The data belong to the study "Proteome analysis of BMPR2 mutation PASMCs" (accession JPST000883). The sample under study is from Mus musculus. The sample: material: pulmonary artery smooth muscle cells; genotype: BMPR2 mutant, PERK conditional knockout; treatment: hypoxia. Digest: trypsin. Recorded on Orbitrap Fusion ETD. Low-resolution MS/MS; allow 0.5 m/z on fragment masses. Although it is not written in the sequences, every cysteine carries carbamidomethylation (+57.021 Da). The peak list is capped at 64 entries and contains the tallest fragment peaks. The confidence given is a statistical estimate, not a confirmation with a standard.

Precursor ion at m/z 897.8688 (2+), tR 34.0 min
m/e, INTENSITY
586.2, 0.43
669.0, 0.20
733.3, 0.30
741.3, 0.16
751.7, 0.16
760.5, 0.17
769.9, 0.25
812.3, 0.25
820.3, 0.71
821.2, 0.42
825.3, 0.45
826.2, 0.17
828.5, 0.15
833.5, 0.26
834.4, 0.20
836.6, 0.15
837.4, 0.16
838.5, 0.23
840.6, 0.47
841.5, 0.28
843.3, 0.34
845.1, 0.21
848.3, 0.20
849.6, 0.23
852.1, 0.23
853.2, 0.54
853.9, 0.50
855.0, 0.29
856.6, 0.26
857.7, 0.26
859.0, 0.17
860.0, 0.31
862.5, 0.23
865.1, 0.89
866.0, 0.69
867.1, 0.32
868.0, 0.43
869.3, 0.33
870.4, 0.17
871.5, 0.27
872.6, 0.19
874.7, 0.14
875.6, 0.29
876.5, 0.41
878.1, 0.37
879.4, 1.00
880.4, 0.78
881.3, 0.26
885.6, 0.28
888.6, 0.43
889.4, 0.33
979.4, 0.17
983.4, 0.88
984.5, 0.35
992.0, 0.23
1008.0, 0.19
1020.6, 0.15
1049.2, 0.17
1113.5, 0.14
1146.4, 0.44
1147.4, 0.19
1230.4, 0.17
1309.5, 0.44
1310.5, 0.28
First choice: GAQGGDYYYSFGGCHR (confident, 99%)
Modified residues: only the fixed ones
Molecular formula: C78H103N23O25S
Theoretical neutral mass: 1793.7216 Da
Precursor mass error: +0.8 ppm
Intensity explained: 28%
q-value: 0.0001
Source protein: Sulfiredoxin-1 (Srxn1, Q9D975)
Protein positions: 85-100
Taxon: Mus musculus
Observed mass: 1793.723 Da
Order not fixed by the main ion series: A2-Q3, G5-D6, G12-R16
Matched peaks:
586.2  y(5)
733.3  y(6)
820.3  y(7)
983.4  y(8)
1146.4  y(9)
1309.5  y(10)
741.3  y(12)²⁺
769.9  y(13)²⁺
869.3  y(15)²⁺
812.3  b(8)
888.6  prec-H2O²⁺
821.2  y(7) iso1
984.5  y(8) iso1
1147.4  y(9) iso1
1310.5  y(10) iso1